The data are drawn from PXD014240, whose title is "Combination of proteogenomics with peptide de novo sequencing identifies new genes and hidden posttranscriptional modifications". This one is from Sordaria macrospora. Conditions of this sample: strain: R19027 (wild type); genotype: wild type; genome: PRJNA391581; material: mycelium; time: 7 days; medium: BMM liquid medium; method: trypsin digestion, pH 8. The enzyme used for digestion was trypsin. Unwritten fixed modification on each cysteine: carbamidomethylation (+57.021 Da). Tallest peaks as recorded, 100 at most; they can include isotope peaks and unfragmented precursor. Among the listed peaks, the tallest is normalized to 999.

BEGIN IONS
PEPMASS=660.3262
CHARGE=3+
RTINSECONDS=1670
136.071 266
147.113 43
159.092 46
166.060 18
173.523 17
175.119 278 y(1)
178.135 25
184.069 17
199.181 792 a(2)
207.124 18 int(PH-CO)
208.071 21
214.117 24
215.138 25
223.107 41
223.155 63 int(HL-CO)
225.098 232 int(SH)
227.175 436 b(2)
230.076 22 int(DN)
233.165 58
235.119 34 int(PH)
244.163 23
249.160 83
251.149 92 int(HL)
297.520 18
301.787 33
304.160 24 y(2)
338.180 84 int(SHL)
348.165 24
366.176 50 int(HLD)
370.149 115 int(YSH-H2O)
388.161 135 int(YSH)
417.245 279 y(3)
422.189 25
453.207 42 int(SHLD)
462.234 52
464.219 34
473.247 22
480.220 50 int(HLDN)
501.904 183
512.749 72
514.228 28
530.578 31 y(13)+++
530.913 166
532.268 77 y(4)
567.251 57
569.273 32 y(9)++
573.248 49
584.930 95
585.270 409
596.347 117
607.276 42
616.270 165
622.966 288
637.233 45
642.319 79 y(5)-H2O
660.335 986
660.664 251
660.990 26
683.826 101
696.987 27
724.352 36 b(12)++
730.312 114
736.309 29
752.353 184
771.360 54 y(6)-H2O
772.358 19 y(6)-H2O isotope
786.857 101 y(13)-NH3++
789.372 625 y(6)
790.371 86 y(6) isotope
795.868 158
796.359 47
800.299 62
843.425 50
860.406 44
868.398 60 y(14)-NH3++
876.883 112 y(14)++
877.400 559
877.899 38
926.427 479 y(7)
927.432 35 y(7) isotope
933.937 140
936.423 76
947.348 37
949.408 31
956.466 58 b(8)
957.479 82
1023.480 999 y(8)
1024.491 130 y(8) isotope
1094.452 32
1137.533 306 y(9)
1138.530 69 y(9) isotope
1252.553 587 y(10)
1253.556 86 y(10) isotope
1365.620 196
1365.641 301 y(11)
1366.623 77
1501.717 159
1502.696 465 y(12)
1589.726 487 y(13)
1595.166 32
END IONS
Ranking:
- ILYSHLDNPHEQDIER | high, 99%
Mods: none | Theoretical neutral mass: 1977.9545 Da | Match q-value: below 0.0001 | Taxon: Sordaria macrospora